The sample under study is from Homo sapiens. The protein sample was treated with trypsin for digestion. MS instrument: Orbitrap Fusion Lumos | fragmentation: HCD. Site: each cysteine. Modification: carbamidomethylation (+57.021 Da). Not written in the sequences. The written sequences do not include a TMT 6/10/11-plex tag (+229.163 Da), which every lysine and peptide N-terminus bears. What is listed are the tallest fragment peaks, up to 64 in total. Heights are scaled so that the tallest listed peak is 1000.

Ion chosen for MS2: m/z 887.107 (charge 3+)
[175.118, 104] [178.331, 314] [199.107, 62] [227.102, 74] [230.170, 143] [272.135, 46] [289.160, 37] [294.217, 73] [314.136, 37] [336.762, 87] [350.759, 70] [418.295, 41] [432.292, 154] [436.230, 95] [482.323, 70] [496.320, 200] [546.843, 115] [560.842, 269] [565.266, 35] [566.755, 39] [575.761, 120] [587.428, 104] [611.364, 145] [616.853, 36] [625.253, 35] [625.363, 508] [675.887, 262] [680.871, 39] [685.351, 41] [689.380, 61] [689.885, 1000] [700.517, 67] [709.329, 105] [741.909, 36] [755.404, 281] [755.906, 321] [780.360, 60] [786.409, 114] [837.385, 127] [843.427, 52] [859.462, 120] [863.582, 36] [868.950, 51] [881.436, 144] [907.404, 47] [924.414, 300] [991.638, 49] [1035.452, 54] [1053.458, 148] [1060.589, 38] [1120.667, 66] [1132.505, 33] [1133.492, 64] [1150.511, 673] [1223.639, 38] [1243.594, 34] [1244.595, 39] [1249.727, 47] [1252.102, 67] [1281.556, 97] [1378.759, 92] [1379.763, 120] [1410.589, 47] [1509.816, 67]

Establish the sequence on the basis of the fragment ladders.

Precursor record: m/z 887.107 | charge 3+ | neutral mass 2658.299 Da.

y ions read from the C-terminal end; the starting point is water plus a proton (19.018):
y1 175.118: +156.100 = R
y2 289.160: +114.042 = N
y3 436.230: +147.070 = F
y4 565.266: +129.036 = E
y6 709.329: +144.063 = possibly G + S (order not shown)
y7 780.360: +71.031 = A
y8 837.385: +57.025 = G
y9 924.414: +87.029 = S
y10 1053.458: +129.044 = E
y11 1150.511: +97.053 = P
y12 1281.556: +131.045 = M
y13 1410.589: +129.033 = E
Delta mass, final y ion to intact peptide (MH+): 1248.72 = a stretch of undetermined residues

b ladder (N-terminus first), start = proton (1.007):
b1 587.428: +586.421 = K(+229.16) with the terminal +229.16
b2 700.517: +113.089 = L/I
b3 863.582: +163.065 = Y
b4 991.638: +128.056 = Q
b5 1120.667: +129.029 = E
b6 1249.727: +129.060 = E
b7 1378.759: +129.032 = E
b8 1509.816: +131.057 = M

These singly charged ions give only part of the sequence: KLYQEEEMPESGA(144.063 Da)EFNR. I and L are not distinguished.

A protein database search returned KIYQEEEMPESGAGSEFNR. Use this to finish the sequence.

The gap of 144.063 is GS, calculated 144.053.
Total: 2658.300 Da calculated, 2658.299 Da from the precursor.

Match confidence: 99%
Annotation:
y1: 175.118
PE-CO internal: 199.107
PE internal: 227.102
intact tag: 230.170
y2-NH3: 272.135
y2: 289.160
b1++: 294.217
PES internal: 314.136
b2++: 350.759
b3++: 432.292
y3: 436.230
b4++: 496.320
b5++: 560.842
y4: 565.266
y11-H2O++: 566.755
y11++: 575.761
b1: 587.428
b6-NH3++: 616.853
b6++: 625.363
b7-H2O++: 680.871
b7++: 689.885
b2: 700.517
y6: 709.329
b8++: 755.404
b8++ iso1: 755.906
y7: 780.360
y8: 837.385
b3: 863.582
precursor-NH3+++: 881.436
y9: 924.414
b4: 991.638
y10-H2O: 1035.452
y10: 1053.458
b5: 1120.667
y11-H2O: 1132.505
y11-NH3: 1133.492
y11: 1150.511
b6: 1249.727
y12: 1281.556
b7: 1378.759
b7 iso1: 1379.763
y13: 1410.589
b8: 1509.816